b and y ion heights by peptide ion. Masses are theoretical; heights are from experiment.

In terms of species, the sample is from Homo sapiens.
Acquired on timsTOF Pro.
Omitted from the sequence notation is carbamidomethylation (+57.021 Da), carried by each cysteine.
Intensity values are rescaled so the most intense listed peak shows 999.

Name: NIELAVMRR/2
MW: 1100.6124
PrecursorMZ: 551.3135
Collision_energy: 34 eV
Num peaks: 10
357.177 999 b3
462.261 738 y3
470.261 601 b4
541.298 851 b5
561.329 500 y4
632.366 908 y5
640.366 125 b6
745.450 840 y6
874.493 851 y7
927.508 261 b8

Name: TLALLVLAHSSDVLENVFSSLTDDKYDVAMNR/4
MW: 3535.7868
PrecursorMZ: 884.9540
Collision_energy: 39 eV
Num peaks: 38
215.139 771 b2
286.176 369 b3
399.260 233 b4
420.202 543 y3
434.703 456 y7²⁺
491.239 418 y4
512.344 271 b5
556.264 624 y9²⁺
590.308 326 y5
611.346 380 b12²⁺
611.413 375 b6
613.777 939 y10²⁺
660.880 320 b13²⁺
664.301 907 y11²⁺
705.335 380 y6
717.422 597 b14²⁺
720.843 597 y12²⁺
724.497 576 b7
764.359 407 y13²⁺
781.943 418 b15²⁺
795.534 228 b8
807.875 418 y14²⁺
868.398 581 y7
881.409 602 y15²⁺
930.943 103 y16²⁺
987.965 516 y17²⁺
996.493 185 y8
1049.065 440 b20²⁺
1052.486 510 y18²⁺
1106.657 467 b11
1109.028 999 y19²⁺
1111.520 250 y9
1158.562 304 y20²⁺
1221.684 434 b12
1259.592 760 y22²⁺
1303.108 271 y23²⁺
1371.637 277 y24²⁺
1433.836 174 b14

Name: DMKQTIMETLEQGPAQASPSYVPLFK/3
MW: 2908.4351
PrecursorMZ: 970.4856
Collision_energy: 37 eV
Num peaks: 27
475.771 512 y8²⁺
504.318 587 y4
596.291 381 b10²⁺
603.386 475 y5
618.835 999 y11²⁺
702.880 805 y13²⁺
717.360 637 b6
731.390 593 y14²⁺
753.352 437 b13²⁺
848.400 150 b7
901.427 462 b16²⁺
936.945 593 b17²⁺
950.535 556 y8
967.007 656 y18²⁺
977.443 281 b8
980.461 724 b18²⁺
1028.988 56 b19²⁺
1037.567 125 y9
1097.048 269 y20²⁺
1108.604 269 y10
1191.575 262 b10
1203.569 319 b22²⁺
1204.114 462 y22²⁺
1332.191 443 y24²⁺
1397.711 56 y25²⁺
1461.774 281 y14
1505.697 425 b13

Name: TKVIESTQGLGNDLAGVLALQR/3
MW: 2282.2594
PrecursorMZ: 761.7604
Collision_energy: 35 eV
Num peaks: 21
442.302 104 b4
470.801 280 y9²⁺
472.756 218 b9²⁺
487.299 605 y4
600.383 999 y5
613.846 280 y12²⁺
658.377 149 b6
670.388 228 y13²⁺
672.344 311 b13²⁺
699.451 349 y6
728.886 321 b14²⁺
756.473 619 y7
759.425 166 b7
827.510 162 y8
887.483 80 b8
940.594 245 y9
944.505 69 b9
1057.589 180 b10
1114.610 90 b11
1226.685 100 y12
1625.897 31 y16

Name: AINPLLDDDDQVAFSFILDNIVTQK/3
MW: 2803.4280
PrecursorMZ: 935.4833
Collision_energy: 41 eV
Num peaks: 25
275.171 314 y2
299.171 487 b3
376.219 487 y3
396.224 909 b4
475.287 371 y4
509.308 999 b5
522.308 723 y9²⁺
588.372 621 y5
595.843 448 y10²⁺
622.392 640 b6
702.414 455 y6
737.419 378 b7
748.411 122 y13²⁺
817.441 954 y7
852.446 410 b8
930.525 384 y8
1043.609 435 y9
1082.500 493 b10
1148.571 378 y20²⁺
1190.678 179 y10
1210.559 288 b11
1277.710 250 y11
1309.627 352 b12
1310.661 519 y23²⁺
1424.778 211 y12

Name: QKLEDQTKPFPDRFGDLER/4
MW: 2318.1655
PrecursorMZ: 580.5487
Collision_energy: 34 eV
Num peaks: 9
446.735 999 y7²⁺
552.775 565 y9²⁺
626.309 565 y10²⁺
674.836 956 y11²⁺
736.362 571 y6
738.883 453 y12²⁺
789.407 546 y13²⁺
843.421 341 b7
1215.637 56 b10

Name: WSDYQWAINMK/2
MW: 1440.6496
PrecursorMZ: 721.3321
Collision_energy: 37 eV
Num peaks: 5
389.146 999 b3
505.280 723 y4
762.397 565 y6
1053.519 973 y8
1255.578 500 y10

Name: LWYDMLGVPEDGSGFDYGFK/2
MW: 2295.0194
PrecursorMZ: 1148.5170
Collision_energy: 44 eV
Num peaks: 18
300.171 871 b2
463.234 591 b3
514.266 512 y4
578.261 512 b4
709.301 679 b5
776.361 607 y6
822.385 471 b6
833.383 599 y7
879.407 999 b7
920.415 863 y8
977.436 368 y9
978.475 663 b8
1092.463 224 y10
1221.506 488 y11
1318.559 408 y12
1319.598 480 b11
1417.627 416 y13
1474.649 431 y14

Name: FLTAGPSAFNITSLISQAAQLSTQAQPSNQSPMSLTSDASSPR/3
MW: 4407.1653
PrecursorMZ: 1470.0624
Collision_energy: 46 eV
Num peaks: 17
272.172 660 y2
359.204 696 y3
446.236 839 y4
632.300 366 y6
674.351 589 b7
719.332 883 y7
745.388 562 b8
820.380 437 y8
881.407 999 y17²⁺
945.437 616 y18²⁺
1020.496 490 y10
1044.984 80 y20²⁺
1119.583 170 b11
1195.566 392 y23²⁺
1248.589 410 y12
1420.747 419 b14
1438.178 490 y28²⁺

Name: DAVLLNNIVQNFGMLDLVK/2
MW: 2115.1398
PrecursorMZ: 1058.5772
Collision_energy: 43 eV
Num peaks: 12
399.224 999 b4
474.292 964 y4
512.308 941 b5
587.376 523 y5
718.417 534 y6
775.438 639 y7
853.478 639 b8
1036.550 964 y9
1080.605 651 b10
1164.608 302 y10
1194.648 651 b11
1263.677 500 y11

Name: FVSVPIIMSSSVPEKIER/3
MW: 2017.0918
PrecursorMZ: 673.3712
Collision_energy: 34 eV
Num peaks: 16
334.176 386 b3
479.272 277 y8²⁺
545.341 380 y4
643.381 489 b6
688.366 320 y12²⁺
771.436 527 y6
793.435 999 y14²⁺
857.976 467 b16²⁺
870.504 250 y7
957.536 353 y8
1044.568 413 y9
1131.600 65 y10
1262.641 119 y11
1375.725 109 y12
1488.809 201 y13
1684.930 49 y15

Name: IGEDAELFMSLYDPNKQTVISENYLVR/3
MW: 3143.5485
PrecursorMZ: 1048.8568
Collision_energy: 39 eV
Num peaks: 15
597.330 941 y10²⁺
615.262 458 b6
728.346 291 b7
793.420 583 y6
830.954 699 y14²⁺
875.415 308 b8
880.452 291 y7
888.468 774 y15²⁺
976.459 716 b17²⁺
993.536 716 y8
1070.058 999 y18²⁺
1093.487 183 b10
1135.578 583 y19²⁺
1193.652 549 y10
1209.112 916 y20²⁺

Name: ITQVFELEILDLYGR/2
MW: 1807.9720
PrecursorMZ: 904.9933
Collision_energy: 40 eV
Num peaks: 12
343.198 715 b3
395.204 323 y3
442.266 999 b4
508.288 696 y4
589.334 490 b5
623.315 803 y5
736.399 744 y6
831.461 558 b7
849.483 323 y7
960.504 196 b8
978.525 842 y8
1301.699 715 b11

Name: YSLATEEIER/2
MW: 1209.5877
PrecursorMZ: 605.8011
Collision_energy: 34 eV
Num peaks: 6
546.288 446 y4
675.331 999 y5
776.378 495 y6
847.416 190 y7
960.500 553 y8
1047.532 182 y9